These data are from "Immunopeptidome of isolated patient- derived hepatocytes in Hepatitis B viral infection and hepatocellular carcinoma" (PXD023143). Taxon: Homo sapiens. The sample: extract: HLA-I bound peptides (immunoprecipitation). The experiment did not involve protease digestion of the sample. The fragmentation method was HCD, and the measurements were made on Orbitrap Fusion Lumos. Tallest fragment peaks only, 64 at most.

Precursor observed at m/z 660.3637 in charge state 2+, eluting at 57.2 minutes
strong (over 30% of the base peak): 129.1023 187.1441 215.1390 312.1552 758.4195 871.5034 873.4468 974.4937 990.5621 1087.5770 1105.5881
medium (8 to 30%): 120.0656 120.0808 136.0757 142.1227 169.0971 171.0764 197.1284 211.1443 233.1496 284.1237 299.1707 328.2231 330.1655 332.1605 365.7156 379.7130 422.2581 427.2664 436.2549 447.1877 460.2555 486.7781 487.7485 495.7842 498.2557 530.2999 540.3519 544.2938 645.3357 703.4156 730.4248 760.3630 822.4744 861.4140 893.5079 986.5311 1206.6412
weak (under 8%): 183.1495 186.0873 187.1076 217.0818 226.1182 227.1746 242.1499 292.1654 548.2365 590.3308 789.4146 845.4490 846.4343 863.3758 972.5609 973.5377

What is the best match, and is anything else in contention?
{"ITDPAYKGQILT": "almost certain"}

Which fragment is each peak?
y1: 120.0656
y2: 233.1496
y7: 822.4744
y8: 893.5079
y9: 990.5621
y9++: 495.7842
y10: 1105.5881
y11: 1206.6412
b2: 215.1390
b3: 330.1655
b5: 498.2557
b7: 789.4146
b8: 846.4343
b9: 974.4937
b9++: 487.7485
b10: 1087.5770
b10++: 544.2938
y3-H2O: 328.2231
y9-NH3: 973.5377
y9-H2O++: 486.7781
b2-H2O: 197.1284
b3-H2O: 312.1552
a2: 187.1441
int(PA): 169.0971
int(GQ): 186.0873
int(TD): 217.0818
int(IL): 227.1746
int(QI): 242.1499
int(DPA): 284.1237
int(YK): 292.1654
int(GQI): 299.1707
int(PAY): 332.1605
int(KGQI): 427.2664
int(DPAY): 447.1877
int(PAYK): 460.2555
int(PAYKGQ): 645.3357
imm Y: 136.0757

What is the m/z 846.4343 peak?
m/z 846.4343, ion b8, the first 8 residues (ITDPAYKG), charge 1+.

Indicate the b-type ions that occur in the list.
b2, b3, b5, b7, b8, b9 and b10.